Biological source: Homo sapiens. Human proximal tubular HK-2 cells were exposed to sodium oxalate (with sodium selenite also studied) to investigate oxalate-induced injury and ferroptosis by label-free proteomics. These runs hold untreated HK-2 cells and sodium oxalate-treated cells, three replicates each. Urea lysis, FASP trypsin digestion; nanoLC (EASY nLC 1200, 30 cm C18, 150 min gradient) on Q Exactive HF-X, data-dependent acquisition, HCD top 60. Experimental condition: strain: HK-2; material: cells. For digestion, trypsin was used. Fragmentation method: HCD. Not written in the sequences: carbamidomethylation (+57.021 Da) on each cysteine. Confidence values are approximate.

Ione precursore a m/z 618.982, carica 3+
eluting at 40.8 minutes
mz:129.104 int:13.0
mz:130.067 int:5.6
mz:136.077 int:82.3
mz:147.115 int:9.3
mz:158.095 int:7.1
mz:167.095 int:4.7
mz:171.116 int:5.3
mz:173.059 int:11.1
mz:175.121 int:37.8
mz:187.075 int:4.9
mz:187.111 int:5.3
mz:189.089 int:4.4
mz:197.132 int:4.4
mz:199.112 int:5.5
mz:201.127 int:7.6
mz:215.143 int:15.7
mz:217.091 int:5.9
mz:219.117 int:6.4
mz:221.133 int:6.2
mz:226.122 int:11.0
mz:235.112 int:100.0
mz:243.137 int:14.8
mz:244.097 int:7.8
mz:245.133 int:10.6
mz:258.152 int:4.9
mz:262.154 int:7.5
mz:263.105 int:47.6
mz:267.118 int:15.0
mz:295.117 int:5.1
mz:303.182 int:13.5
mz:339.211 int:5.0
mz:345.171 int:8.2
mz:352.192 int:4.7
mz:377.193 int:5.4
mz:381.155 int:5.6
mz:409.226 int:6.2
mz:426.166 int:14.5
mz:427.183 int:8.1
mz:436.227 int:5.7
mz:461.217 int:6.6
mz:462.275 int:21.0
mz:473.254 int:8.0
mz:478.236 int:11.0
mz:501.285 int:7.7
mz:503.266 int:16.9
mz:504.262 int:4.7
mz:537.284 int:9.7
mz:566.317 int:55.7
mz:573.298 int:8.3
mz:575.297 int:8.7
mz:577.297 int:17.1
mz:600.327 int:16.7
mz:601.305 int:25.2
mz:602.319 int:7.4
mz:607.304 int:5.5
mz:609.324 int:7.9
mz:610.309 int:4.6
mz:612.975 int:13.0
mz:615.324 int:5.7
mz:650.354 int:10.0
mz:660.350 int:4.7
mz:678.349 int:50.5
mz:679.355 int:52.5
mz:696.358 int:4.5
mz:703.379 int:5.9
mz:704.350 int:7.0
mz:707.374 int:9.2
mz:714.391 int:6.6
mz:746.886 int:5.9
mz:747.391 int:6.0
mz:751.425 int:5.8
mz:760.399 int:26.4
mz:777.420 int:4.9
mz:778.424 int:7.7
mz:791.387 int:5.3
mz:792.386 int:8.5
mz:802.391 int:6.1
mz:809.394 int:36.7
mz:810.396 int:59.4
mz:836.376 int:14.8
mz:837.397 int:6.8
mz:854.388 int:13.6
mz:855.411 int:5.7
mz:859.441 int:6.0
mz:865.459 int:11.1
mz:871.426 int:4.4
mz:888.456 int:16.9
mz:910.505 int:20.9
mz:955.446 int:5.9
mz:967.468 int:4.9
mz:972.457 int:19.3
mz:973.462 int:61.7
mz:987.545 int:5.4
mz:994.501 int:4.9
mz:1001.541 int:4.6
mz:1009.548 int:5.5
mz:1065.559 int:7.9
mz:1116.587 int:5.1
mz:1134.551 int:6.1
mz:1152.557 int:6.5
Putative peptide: HPQTGFADIQGHPFFR [99%]
PTMs: none
Matched intensity: 20%
Bond coverage: 10 of 15
Precursor neutral mass: 1853.924 Da
Peptide ends: one end was not made by the enzyme
Residues the ladder does not order: P2-Q3, G5-A7, P13-F15
Identified fragments: 175.121 = y1+ | 566.317 = y4+ | 703.379 = y5+ | 352.192 = y5++ | 760.399 = y6+ | 888.456 = y7+ | 1001.541 = y8+ | 501.285 = y8++ | 1116.587 = y9+ | 696.358 = y12++ | 746.886 = y13++ | 859.441 = y15++ | 854.388 = b8+ | 967.468 = b9+ | 1152.557 = b11+ | 158.095 = y1-NH3+ | 871.426 = y7-NH3+ | 436.227 = y7-NH3++ | 802.391 = y14-NH3++ | 345.171 = b3-H2O+ | 836.376 = b8-H2O+ | 1134.551 = b11-H2O+ | 612.975 = p-H2O+++ | 747.391 = y13++ 13C